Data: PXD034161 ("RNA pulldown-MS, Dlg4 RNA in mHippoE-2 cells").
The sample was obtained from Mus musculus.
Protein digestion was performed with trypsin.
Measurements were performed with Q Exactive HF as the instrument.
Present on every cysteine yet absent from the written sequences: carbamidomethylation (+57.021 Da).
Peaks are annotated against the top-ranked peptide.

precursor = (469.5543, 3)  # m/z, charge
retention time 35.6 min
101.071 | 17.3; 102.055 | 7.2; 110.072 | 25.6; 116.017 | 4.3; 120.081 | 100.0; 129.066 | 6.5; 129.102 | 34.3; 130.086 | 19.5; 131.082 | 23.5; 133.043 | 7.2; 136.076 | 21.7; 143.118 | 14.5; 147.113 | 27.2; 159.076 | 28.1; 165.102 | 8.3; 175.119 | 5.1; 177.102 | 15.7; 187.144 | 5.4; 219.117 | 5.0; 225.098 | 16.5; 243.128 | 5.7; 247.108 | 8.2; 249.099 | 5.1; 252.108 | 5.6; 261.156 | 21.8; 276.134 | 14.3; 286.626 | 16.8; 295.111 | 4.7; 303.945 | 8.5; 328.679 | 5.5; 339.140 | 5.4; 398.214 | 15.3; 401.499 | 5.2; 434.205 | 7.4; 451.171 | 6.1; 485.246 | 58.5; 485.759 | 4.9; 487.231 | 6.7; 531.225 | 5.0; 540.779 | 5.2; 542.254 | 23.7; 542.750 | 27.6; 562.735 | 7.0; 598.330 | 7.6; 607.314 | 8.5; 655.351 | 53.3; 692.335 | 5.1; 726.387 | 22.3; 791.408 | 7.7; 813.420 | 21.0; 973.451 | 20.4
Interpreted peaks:
ion	m/z
immonium Q	101.071
immonium H	110.072
immonium F	120.081
int AG	129.066
y1-H2O	129.102
y1-NH3	130.086
y2^2	131.082
immonium C(cam)	133.043
y1	147.113
b2	159.076
int SH	225.098
y4^2	243.128
int HN	252.108
y2	261.156
int FQ	276.134
int SHN	339.140
y3	398.214
b4	434.205
y4	485.246
y9^2	487.231
y10-H2O^2	542.254
y10-NH3^2	542.750
y5	598.330
y6	655.351
y7	726.387
y8	813.420
y9	973.451
Top candidate: TGFQCSAGISHNK, secure, 99%
Molecular formula: C58H91N19O20S
Calculated mass: 1405.6408 Da
Intensity explained: 77%
Bonds covered: 10 of 12
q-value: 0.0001
Neutral mass: 1405.641 Da